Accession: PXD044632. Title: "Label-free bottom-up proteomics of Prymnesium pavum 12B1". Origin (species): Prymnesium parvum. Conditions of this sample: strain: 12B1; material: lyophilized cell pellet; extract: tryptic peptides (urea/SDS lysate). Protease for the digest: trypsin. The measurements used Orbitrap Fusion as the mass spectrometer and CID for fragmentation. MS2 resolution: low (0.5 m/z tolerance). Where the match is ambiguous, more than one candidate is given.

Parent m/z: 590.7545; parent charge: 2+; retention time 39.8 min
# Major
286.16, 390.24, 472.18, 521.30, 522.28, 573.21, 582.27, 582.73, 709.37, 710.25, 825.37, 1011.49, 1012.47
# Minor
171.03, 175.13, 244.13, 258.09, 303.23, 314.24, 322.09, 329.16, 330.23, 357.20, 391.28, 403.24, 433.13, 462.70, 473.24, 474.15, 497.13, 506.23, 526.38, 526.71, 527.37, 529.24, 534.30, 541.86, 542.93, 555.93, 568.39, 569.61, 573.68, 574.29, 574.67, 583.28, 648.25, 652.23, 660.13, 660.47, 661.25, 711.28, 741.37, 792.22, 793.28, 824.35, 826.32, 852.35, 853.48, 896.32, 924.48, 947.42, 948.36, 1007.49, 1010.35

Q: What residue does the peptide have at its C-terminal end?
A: R, that is, arginine.

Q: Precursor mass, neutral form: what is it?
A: Computed: 1179.494 Da. Method: (m/z − 1.00728) × 2.

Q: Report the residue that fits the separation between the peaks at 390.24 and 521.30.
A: With a residue mass of 131.04, methionine (M) matches the gap of 131.06.

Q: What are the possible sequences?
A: VADADGMMSQR - 99%

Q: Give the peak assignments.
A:
  171.03 b2
  175.13 y1
  258.09 a3
  286.16 b3
  303.23 y2
  329.16 a4
  357.20 b4
  390.24 y3
  391.28 y3 isotope
  472.18 b5
  521.30 y4
  529.24 b6
  582.73 parent-NH3++
  652.23 y5
  709.37 y6
  824.35 y7
  1010.35 y9